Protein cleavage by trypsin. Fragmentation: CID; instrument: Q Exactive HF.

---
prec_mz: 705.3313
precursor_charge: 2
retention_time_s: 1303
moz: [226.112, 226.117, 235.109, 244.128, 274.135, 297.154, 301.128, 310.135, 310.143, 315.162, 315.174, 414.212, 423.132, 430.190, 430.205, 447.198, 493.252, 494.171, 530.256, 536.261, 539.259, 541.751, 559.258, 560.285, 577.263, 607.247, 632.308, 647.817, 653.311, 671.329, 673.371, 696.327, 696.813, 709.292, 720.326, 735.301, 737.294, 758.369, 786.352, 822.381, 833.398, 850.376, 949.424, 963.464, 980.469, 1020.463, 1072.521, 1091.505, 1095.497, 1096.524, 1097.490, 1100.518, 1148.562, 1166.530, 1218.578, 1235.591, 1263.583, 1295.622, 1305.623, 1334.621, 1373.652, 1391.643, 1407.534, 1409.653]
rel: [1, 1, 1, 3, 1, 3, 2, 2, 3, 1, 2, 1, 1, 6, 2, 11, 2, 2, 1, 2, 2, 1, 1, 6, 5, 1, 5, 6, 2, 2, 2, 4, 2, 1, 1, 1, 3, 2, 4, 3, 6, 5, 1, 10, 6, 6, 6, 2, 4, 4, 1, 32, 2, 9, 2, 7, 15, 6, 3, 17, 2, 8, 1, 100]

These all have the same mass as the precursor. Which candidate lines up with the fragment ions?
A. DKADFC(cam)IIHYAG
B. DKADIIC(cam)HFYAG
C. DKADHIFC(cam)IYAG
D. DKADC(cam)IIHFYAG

A: DKADFC(cam)IIHYAG.

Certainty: 99%
Explained peaks: 226.117 b2-H2O+, 235.109 int(YA), 244.128 b2+, 297.154 b3-H2O+, 301.128 int(HY), 310.143 y3+, 315.162 b3+, 414.212 int(IHY), 423.132 int(DFC(cam)), 430.190 b4+, 447.198 y4+, 494.171 int(ADFC(cam)), 541.751 b9-H2O++, 559.258 b5-H2O+, 560.285 y5+, 577.263 b5+, 647.817 y11++, 673.371 y6+, 696.327 parent-H2O++, 696.813 parent-NH3++, 737.294 b6+, 822.381 a7+, 833.398 y7+, 850.376 b7+, 963.464 b8+, 980.469 y8+, 1072.521 a9+, 1095.497 y9+, 1100.518 b9+, 1166.530 y10+, 1235.591 a10+, 1263.583 b10+, 1334.621 b11+, 1409.653 parent+